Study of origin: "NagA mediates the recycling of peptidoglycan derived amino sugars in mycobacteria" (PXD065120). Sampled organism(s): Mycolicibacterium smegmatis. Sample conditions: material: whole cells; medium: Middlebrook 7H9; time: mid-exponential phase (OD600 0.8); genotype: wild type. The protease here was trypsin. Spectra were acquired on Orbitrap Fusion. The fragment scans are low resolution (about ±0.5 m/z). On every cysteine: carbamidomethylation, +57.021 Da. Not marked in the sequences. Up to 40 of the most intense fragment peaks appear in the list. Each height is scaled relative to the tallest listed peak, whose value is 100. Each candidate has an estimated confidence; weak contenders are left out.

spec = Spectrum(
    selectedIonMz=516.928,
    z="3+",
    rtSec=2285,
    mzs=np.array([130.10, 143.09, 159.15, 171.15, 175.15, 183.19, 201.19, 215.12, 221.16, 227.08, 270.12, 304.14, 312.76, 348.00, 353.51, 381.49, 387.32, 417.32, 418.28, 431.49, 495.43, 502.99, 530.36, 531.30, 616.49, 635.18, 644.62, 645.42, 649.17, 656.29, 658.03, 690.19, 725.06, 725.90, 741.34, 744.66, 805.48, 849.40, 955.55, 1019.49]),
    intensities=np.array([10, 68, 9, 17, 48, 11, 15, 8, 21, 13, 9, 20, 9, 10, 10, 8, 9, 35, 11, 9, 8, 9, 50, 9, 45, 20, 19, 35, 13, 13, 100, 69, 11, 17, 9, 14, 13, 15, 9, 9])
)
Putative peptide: GLM(ox)SREDVDIIER
Confidence in the match: 99%
Mods: oxidation on M3
Elemental formula: C63H109N19O24S
Calculated mass: 1547.7614 Da
Intensity explained: 51%
Protein: Dihydroxy-acid dehydratase (ilvD, I7FCR6)
Residues the ladder does not order: G1-L2, S4-D7
Ions assigned:
* 690.19 = y(11)^2+
* 143.09 = a(2)
* 530.36 = y(4)
* 175.15 = y(1)
* 616.49 = y(10)^2+
* 417.32 = y(3)
* 645.42 = y(5)
* 304.14 = y(2)
* 171.15 = b(2)
* 805.48 = b(7)
* 418.28 = y(3) 13C
* 531.30 = y(4) 13C
* 1019.49 = b(9)